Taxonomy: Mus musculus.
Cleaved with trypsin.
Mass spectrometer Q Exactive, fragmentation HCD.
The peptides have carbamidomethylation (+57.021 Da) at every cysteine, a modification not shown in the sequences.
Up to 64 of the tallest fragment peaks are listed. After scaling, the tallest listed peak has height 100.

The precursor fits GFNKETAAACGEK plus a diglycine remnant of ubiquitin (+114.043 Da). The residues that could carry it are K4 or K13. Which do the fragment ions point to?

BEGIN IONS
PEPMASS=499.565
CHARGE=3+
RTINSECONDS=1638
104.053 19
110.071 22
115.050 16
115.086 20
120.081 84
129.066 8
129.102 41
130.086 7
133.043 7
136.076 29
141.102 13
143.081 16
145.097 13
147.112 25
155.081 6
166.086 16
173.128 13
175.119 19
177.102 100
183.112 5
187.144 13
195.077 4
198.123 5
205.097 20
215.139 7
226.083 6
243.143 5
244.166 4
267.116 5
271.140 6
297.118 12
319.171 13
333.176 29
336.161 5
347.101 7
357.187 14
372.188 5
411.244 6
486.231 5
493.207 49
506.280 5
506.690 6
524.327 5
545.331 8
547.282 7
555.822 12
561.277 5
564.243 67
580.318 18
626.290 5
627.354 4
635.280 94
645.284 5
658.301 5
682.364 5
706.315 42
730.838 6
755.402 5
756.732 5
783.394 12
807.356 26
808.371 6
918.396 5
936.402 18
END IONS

Modification at K4 explains y(4) at 493.207, y(5) at 564.243 and y(6) at 635.280; modification at K13 does not. The modified residue is K4: GFNK[+114.0429]ETAAACGEK.

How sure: 0.99
Matched peaks: y(1) (147.11), y(3) (333.18), y(4) (493.21), y(5) (564.24), y(6) (635.28), y(7) (706.32), y(9) (936.40), b(2) (205.10), b(4) (561.28), y(1)-H2O (129.10), y(1)-NH3 (130.09), y(9)-H2O (918.40), a(2) (177.10), AA-CO internal (115.09), AA internal (143.08), CGE internal (347.10), NK[+114.0429] internal (357.19), K[+114.0429]E internal (372.19), NK[+114.0429]E internal (486.23), imm(F) (120.08), imm(C(cam)) (133.04)